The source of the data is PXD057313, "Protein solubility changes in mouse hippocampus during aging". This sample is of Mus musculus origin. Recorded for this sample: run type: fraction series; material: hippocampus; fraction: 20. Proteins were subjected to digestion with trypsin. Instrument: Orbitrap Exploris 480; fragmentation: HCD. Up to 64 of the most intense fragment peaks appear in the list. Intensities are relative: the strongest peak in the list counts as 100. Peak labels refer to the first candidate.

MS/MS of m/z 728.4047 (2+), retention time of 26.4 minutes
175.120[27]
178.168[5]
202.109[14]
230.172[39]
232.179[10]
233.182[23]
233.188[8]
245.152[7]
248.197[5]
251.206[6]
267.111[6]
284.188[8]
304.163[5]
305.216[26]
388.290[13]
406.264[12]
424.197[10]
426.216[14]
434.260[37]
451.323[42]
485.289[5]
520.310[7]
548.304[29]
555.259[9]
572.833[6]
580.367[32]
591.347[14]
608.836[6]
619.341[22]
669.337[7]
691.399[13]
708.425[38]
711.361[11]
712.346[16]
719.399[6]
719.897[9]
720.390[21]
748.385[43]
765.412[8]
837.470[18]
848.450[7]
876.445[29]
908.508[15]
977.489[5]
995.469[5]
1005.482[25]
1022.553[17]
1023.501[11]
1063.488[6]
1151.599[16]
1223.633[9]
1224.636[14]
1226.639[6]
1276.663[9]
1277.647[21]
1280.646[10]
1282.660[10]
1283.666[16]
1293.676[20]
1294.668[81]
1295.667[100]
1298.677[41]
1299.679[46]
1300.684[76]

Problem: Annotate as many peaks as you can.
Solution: {"305.216": "whole tag", "406.264": "a1", "434.260": "b1", "451.323": "y1", "520.310": "a2", "548.304": "b2", "580.367": "y2", "591.347": "a3", "619.341": "b3", "691.399": "y3-NH3", "708.425": "y3", "719.399": "parent-H2O++", "719.897": "parent-NH3++", "720.390": "a4", "748.385": "b4", "837.470": "y4", "848.450": "a5", "876.445": "b5", "908.508": "y5", "977.489": "a6", "1005.482": "b6", "1022.553": "y6"}

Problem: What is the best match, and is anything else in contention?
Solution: [+304.2071]-ENAEQEK[+304.2071] - secure

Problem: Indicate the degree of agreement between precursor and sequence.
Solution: The m/z calculates to 728.4004, so the error is +5.9 ppm.